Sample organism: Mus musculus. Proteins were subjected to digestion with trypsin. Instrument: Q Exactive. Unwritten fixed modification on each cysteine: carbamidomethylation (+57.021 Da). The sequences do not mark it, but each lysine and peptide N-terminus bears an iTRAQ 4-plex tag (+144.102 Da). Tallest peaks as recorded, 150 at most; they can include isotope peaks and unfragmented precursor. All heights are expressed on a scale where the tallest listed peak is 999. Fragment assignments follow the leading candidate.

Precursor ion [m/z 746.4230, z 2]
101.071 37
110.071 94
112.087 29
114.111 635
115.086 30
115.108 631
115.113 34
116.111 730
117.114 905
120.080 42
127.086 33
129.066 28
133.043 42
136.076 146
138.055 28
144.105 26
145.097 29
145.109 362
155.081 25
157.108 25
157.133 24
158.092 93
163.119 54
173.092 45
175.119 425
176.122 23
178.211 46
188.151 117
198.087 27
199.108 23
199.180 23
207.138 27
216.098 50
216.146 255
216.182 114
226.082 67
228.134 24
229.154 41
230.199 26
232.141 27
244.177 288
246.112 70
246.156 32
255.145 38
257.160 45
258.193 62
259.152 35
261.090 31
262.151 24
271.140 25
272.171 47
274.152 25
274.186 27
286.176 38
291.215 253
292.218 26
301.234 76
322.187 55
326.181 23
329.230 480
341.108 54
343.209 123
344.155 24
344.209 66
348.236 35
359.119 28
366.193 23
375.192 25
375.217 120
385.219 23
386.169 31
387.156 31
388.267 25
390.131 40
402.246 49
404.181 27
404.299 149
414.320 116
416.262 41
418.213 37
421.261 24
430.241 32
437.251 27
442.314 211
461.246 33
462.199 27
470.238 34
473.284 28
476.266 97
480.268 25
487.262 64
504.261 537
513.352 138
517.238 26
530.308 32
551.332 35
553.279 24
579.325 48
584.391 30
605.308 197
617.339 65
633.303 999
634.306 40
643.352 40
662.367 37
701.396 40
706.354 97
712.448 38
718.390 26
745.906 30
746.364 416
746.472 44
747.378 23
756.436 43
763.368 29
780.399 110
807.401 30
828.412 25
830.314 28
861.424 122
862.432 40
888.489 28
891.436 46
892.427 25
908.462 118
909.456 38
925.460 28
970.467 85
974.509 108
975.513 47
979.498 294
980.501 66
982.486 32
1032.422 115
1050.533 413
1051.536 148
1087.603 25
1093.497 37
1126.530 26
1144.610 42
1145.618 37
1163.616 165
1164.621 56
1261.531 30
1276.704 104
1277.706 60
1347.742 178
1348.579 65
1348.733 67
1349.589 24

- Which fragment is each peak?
  * 175.119 = y1 +R
* 274.186 = y2 +V
* 402.246 = y3 +Q
* 473.284 = y4 +A
* 530.308 = y5 +G
* 617.339 = y6 +S
* 780.399 = y7 +Y
* 908.462 = y8 +Q
* 979.498 = y9 +A
* 1050.533 = y10 +A
* 1163.616 = y11 +I
* 1276.704 = y12 +L
* 216.146 = b1 +A
* 329.230 = b2 +L
* 442.314 = b3 +I
* 513.352 = b4 +A
* 584.391 = b5 +A
* 712.448 = b6 +Q
* 157.108 = y1-H2O
* 158.092 = y1-NH3
* 257.160 = y2-NH3
* 385.219 = y3-NH3
* 763.368 = y7-NH3
* 891.436 = y8-NH3
* 188.151 = a1
* 301.234 = a2
* 414.320 = a3
* 198.087 = int. SGA-H2O
* 216.098 = int. SGA
* 271.140 = int. AAQ
* 344.155 = int. SGAQ
* 101.071 = immonium Q
* 112.087 = immonium R-NH3
* 136.076 = immonium Y
* 145.109 = whole tag
* 114.111 = reporter ion
* 115.108 = reporter ion
* 115.113 = reporter ion
* 116.111 = reporter ion
* 117.114 = reporter ion
* 176.122 = y1 isotope
* 980.501 = y9 isotope
* 1051.536 = y10 isotope
* 1164.621 = y11 isotope
* 1277.706 = y12 isotope

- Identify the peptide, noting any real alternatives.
  * ALIAAQYSGAQVR 0.99

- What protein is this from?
  Elongation factor 1-gamma (Eef1g, Q9D8N0), residues 18 to 30.

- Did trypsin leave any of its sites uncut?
  None were missed.

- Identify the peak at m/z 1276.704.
  m/z 1276.704: y12, the last 12 residues (LIAAQYSGAQVR), charge 1+.

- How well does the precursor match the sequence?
  Calculated m/z 746.4236 implies an error of -0.8 ppm.